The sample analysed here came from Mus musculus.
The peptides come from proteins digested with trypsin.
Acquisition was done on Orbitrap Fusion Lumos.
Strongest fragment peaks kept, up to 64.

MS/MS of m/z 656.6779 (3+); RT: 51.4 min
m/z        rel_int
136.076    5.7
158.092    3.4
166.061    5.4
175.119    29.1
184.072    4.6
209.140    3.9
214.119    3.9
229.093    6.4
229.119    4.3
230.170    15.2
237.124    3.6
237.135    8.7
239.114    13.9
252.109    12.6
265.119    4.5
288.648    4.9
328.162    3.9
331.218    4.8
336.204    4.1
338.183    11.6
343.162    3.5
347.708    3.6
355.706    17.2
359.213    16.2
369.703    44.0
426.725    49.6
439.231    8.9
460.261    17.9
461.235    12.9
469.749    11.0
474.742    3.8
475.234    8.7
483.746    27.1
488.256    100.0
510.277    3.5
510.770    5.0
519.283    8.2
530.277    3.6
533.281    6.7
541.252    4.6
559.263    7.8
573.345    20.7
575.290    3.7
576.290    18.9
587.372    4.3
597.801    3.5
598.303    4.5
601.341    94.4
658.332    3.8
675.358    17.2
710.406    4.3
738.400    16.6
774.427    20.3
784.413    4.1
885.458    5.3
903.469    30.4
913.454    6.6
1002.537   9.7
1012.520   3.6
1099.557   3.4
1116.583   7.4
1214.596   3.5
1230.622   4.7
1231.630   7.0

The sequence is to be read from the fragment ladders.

The precursor at m/z 656.6779 with charge 3+ has a neutral mass of 1967.012 Da.

The y series is read from the C-terminus and starts from water plus a proton (19.018):
y1 175.119: +156.101 = R
y2 338.183: +163.064 = Y
y3 439.231: +101.048 = T
y4 576.290: +137.059 = H
y5 675.358: +99.068 = V
y6 774.427: +99.069 = V
y7 903.469: +129.042 = E
y8 1002.537: +99.068 = V
y9 1116.583: +114.046 = N
y10 1230.622: +114.039 = N
Difference between MH+ and the last y ion: 737.40 = a gap, not read here

b-ion ladder, read starting at the N-terminus, from a single proton (1.007):
b1 359.213: +358.206 = E with the terminal +229.16
b2 488.256: +129.043 = E
b3 601.341: +113.085 = L/I
b4 738.400: +137.059 = H

Match = (+229.16)-EEIHNNVEVVHTYR, mass (calc.) = 1967.006 Da. These steps cannot tell L from I.

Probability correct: 0.99
Peaks accounted for:
* 136.08 = imm Y
* 158.09 = y1-NH3+
* 175.12 = y1+
* 209.14 = int. VH-CO
* 214.12 = int. NV
* 229.09 = int. NN
* 229.12 = int. VE
* 230.17 = tag ion
* 237.12 = int. TY-CO
* 237.14 = int. VH
* 239.11 = int. HT
* 252.11 = int. HN
* 265.12 = int. TY
* 288.65 = y4++
* 328.16 = int. NNV
* 331.22 = a1+
* 336.20 = int. VVH
* 338.18 = y2+
* 343.16 = int. NVE
* 359.21 = b1+
* 369.70 = b4++
* 426.73 = b5++
* 439.23 = y3+
* 460.26 = a2+
* 474.74 = b6-H2O++
* 475.23 = b6-NH3++
* 483.75 = b6++
* 488.26 = b2+
* 533.28 = b7++
* 559.26 = y4-NH3+
* 573.35 = a3+
* 576.29 = y4+
* 597.80 = b8++
* 598.30 = b8++ M+1
* 601.34 = b3+
* 658.33 = y5-NH3+
* 675.36 = y5+
* 710.41 = a4+
* 738.40 = b4+
* 774.43 = y6+
* 885.46 = y7-H2O+
* 903.47 = y7+
* 1002.54 = y8+
* 1099.56 = y9-NH3+
* 1116.58 = y9+
* 1230.62 = y10+
* 1231.63 = y10+ M+1